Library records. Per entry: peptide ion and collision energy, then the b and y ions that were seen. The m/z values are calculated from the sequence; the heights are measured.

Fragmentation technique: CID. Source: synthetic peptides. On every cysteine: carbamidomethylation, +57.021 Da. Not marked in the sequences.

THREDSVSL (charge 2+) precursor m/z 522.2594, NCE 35
219.134 : 23.0 "y_2"
239.114 : 5.0 "b_2"
320.146 : 2.0 "b_5++"
363.662 : 5.0 "b_6++"
395.215 : 3.0 "b_3"
405.234 : 2.0 "y_4"
413.196 : 39.0 "b_7++"
456.712 : 100.0 "b_8++"
471.736 : 7.0 "y_8++"
639.284 : 8.0 "b_5"
726.317 : 5.0 "b_6"
805.405 : 11.0 "y_7"
825.385 : 44.0 "b_7"
912.417 : 3.0 "b_8"

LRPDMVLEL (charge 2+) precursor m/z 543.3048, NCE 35
261.145 : 5.0 "y_2"
270.192 : 4.0 "b_2"
356.694 : 1.0 "b_6++"
374.229 : 5.0 "y_3"
413.236 : 6.0 "b_7++"
473.297 : 2.0 "y_4"
477.758 : 100.0 "b_8++"
486.763 : 1.0 "y_8++"
613.313 : 3.0 "b_5"
712.381 : 15.0 "b_6"
816.417 : 5.0 "y_7"
825.465 : 24.0 "b_7"
954.508 : 10.0 "b_8"

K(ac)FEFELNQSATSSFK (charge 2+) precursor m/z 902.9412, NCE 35
294.181 : 5.0 "y_2"
318.181 : 28.0 "b_2"
381.213 : 12.0 "y_3"
447.224 : 38.0 "b_3"
468.245 : 22.0 "y_4"
475.735 : 1.0 "b_7++"
541.777 : 2.0 "y_10++"
569.293 : 41.0 "y_5"
583.280 : 1.0 "b_9++"
594.292 : 18.0 "b_4"
640.330 : 29.0 "y_6"
669.322 : 1.0 "b_11++"
712.838 : 2.0 "b_12++"
723.335 : 28.0 "b_5"
727.362 : 76.0 "y_7"
744.354 : 2.0 "y_13++"
756.354 : 5.0 "b_13++"
829.888 : 4.0 "b_14++"
836.419 : 38.0 "b_6"
855.421 : 39.0 "y_8"
950.462 : 16.0 "b_7"
969.464 : 100.0 "y_9"
1078.520 : 28.0 "b_8"
1082.548 : 89.0 "y_10"
1165.552 : 11.0 "b_9"
1211.590 : 68.0 "y_11"
1236.589 : 18.0 "b_10"
1337.637 : 15.0 "b_11"
1358.659 : 72.0 "y_12"
1424.669 : 7.0 "b_12"
1487.701 : 57.0 "y_13"
1511.701 : 4.0 "b_13"
1634.770 : 3.0 "y_14"
1658.770 : 5.0 "b_14"

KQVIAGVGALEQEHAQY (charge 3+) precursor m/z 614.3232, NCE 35
182.081 : 3.0 "y_1"
310.140 : 1.0 "y_2"
356.229 : 1.0 "b_3"
412.753 : 4.0 "b_9++"
469.313 : 6.0 "b_4"
509.235 : 2.0 "y_8++"
518.236 : 3.0 "y_4"
533.816 : 8.0 "b_11++"
597.372 : 6.0 "b_6"
647.278 : 3.0 "y_5"
662.367 : 6.0 "b_13++"
696.440 : 2.0 "b_7"
730.896 : 6.0 "b_14++"
753.462 : 1.0 "b_8"
766.415 : 7.0 "b_15++"
775.337 : 4.0 "y_6"
824.499 : 4.0 "b_9"
830.444 : 100.0 "b_16++"
856.934 : 1.0 "y_16++"
904.380 : 4.0 "y_7"
1017.464 : 1.0 "y_8"

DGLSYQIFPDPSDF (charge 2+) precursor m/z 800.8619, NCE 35
465.198 : 8.0 "y_4"
536.235 : 3.0 "b_5"
580.225 : 1.0 "y_5"
664.294 : 6.0 "b_6"
677.278 : 47.0 "y_6"
777.378 : 77.0 "b_7"
824.346 : 100.0 "y_7"
924.446 : 33.0 "b_8"
937.430 : 6.0 "y_8"
1021.499 : 2.0 "b_9"
1065.489 : 9.0 "y_9"
1136.526 : 9.0 "b_10"
1228.552 : 3.0 "y_10"
1315.584 : 2.0 "y_11"
1320.611 : 2.0 "b_12"
1435.638 : 3.0 "b_13"